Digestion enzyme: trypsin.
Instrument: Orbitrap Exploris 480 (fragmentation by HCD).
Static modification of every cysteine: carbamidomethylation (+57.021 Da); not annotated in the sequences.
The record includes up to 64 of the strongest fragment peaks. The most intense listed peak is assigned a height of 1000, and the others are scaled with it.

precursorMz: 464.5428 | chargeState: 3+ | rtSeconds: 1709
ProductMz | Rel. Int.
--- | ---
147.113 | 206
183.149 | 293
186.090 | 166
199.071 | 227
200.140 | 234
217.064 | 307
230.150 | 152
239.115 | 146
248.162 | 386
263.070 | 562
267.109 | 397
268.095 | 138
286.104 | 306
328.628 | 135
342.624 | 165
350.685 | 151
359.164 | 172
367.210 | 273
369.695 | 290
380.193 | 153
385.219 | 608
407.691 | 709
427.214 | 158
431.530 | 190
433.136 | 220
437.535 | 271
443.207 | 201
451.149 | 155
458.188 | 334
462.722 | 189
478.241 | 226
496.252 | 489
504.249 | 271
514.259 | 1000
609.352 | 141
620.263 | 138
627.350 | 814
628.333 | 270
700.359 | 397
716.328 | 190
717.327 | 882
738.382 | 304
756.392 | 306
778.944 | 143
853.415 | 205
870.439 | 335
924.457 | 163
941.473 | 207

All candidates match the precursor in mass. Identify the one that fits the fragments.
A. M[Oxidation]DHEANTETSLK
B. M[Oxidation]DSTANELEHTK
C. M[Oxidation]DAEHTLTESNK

B, that is, M[Oxidation]DSTANELEHTK.

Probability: 0.99
Identified fragments:
mz,ion
514.259,y4
627.350,y5
385.219,y3
263.070,b2
496.252,y4-H2O
267.109,internal EH
248.162,y2
870.439,y7
458.188,b5-CH4SO
286.104,b3-CH4SO
756.392,y6
738.382,y6-H2O
369.695,y6-H2O^2+
367.210,y3-H2O
199.071,b2-CH4SO
433.136,b4-H2O
941.473,y8
147.113,y1
853.415,y7-NH3
443.207,parent-CH4SO^3+
462.722,y8-NH3^2+
186.090,internal AN
924.457,y8-NH3
427.214,y7-NH3^2+
451.149,b4
380.193,internal LEH
230.150,y2-H2O
239.115,internal HT